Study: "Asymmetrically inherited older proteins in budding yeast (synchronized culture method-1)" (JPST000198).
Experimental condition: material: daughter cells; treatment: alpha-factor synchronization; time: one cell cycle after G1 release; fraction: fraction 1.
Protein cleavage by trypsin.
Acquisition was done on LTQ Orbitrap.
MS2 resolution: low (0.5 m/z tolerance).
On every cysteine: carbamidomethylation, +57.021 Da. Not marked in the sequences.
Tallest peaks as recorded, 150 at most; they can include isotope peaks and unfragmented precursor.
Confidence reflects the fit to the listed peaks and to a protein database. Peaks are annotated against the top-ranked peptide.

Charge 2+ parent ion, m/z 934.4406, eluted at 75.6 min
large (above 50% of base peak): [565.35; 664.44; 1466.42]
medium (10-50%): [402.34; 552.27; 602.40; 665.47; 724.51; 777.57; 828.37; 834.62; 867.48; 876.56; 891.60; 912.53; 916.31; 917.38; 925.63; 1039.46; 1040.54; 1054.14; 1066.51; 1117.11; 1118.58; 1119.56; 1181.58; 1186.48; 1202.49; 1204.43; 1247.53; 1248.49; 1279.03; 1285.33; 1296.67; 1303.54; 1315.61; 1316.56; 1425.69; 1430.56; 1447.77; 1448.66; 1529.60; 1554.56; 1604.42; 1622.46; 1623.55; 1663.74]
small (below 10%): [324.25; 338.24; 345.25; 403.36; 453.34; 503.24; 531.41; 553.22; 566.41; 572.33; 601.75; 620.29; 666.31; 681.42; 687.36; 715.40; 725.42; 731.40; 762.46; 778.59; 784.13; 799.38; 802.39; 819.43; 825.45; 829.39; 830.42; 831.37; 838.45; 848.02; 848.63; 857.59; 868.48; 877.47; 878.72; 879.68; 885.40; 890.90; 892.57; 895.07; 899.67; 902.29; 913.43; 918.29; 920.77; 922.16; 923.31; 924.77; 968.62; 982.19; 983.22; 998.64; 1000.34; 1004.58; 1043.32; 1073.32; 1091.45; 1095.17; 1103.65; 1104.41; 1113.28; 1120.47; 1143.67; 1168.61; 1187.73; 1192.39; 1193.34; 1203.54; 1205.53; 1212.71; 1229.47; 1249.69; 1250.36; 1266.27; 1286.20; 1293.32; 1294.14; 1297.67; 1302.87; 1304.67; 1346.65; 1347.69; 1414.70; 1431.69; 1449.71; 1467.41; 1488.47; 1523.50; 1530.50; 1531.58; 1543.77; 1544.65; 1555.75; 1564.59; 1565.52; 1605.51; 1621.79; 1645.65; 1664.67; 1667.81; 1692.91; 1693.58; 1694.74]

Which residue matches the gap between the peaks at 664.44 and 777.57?
The distance between the peaks is 113.13, which fits the residue mass of leucine or isoleucine (L/I), 113.08.

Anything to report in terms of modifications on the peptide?
No, none to report.

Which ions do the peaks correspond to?
345.25: y3 +VAR, 402.34: y4 +G, 565.35: y5 +Y, 664.44: y6 +V, 777.57: y7 +I, 1066.51: y9 +EC, 1181.58: y10 +D, 1296.67: y11 +D, 1425.69: y12 +E, 1554.56: y13 +E, 1667.81: y14 +I, 834.62: y14(2+), 572.33: b5, 687.36: b6 +D, 802.39: b7 +D, 1091.45: b9 +EC, 1204.43: b10 +I, 1303.54: b11 +V, 1466.42: b12 +Y, 1073.32: b9-H2O, 1186.48: b10-H2O, 1448.66: b12-H2O, 925.63: prec-H2O(2+), 403.36: y4 isotope, 566.41: y5 isotope, 665.47: y6 isotope, 778.59: y7 isotope, 1205.53: b10 isotope, 1297.67: y11 isotope, 1304.67: b11 isotope, 1449.71: b12-H2O isotope, 1467.41: b12 isotope, 1555.75: y13 isotope

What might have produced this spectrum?
  TVIEEDDECIVYGVAR (0.99)

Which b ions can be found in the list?
b5, b6, b7, b9, b10, b11 and b12.

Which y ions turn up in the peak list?
y3, y4, y5, y6, y7, y9, y10, y11, y12, y13 and y14.

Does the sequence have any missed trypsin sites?
No.

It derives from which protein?
Benzil reductase ((S)-benzoin forming) IRC24 (IRC24, P40580), residues 21 to 36.